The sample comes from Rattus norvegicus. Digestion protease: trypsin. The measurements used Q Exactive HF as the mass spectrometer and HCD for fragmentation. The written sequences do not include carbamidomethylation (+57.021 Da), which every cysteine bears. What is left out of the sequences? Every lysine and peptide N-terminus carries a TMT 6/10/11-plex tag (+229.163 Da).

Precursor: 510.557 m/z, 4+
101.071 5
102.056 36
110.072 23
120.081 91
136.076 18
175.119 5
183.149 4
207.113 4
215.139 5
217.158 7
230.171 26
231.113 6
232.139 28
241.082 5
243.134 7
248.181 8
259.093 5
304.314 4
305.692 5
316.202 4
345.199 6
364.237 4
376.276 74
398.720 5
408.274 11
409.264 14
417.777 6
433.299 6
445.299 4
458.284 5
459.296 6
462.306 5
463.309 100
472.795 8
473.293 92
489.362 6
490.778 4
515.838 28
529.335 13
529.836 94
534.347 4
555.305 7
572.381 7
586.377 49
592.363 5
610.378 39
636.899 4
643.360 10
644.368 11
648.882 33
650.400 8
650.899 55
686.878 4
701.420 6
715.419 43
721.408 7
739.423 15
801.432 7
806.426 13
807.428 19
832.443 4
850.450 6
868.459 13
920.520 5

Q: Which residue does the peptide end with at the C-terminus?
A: The residue is lysine (K).

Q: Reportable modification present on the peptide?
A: Negative.

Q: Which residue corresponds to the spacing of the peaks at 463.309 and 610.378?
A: Between the peaks lies a gap of 147.069, matching phenylalanine (F), for which the residue mass is 147.068.

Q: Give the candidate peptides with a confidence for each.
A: TKEQILEEFSK
How sure: firm, 99%

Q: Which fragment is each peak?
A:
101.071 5 Q immonium
102.056 36 E immonium
110.072 23 unassigned
120.081 91 F immonium
136.076 18 unassigned
175.119 5 unassigned
183.149 4 unassigned
207.113 4 unassigned
215.139 5 internal LE-CO
217.158 7 unassigned
230.171 26 whole tag
231.113 6 unassigned
232.139 28 unassigned
241.082 5 internal EE-H2O
243.134 7 internal LE
248.181 8 unassigned
259.093 5 internal EE
304.314 4 unassigned
305.692 5 y3^2+
316.202 4 unassigned
345.199 6 unassigned
364.237 4 unassigned
376.276 74 y1
398.720 5 unassigned
408.274 11 unassigned
409.264 14 b3^2+
417.777 6 unassigned
433.299 6 unassigned
445.299 4 y2-H2O
458.284 5 unassigned
459.296 6 unassigned
462.306 5 unassigned
463.309 100 y2
472.795 8 unassigned
473.293 92 b4^2+
489.362 6 unassigned
490.778 4 unassigned
515.838 28 unassigned
529.335 13 unassigned
529.836 94 b5^2+
534.347 4 unassigned
555.305 7 unassigned
572.381 7 unassigned
586.377 49 b6^2+
592.363 5 y3-H2O
610.378 39 y3
636.899 4 unassigned
643.360 10 unassigned
644.368 11 unassigned
648.882 33 unassigned
650.400 8 unassigned
650.899 55 b7^2+
686.878 4 unassigned
701.420 6 unassigned
715.419 43 b8^2+
721.408 7 y4-H2O
739.423 15 y4
801.432 7 unassigned
806.426 13 unassigned
807.428 19 unassigned
832.443 4 unassigned
850.450 6 y5-H2O
868.459 13 y5
920.520 5 unassigned

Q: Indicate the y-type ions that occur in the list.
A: y1, y2, y3, y4 and y5.

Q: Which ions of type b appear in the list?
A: b3, b4, b5, b6, b7 and b8.

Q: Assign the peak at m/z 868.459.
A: At m/z 868.459 the ion is y5, which denotes the last 5 residues (EEFSK), charge 1+.

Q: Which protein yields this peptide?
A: Heterogeneous nuclear ribonucleoprotein Q (Syncrip, Q7TP47), residues 165 to 175; it is shared, with other genes numbering 1.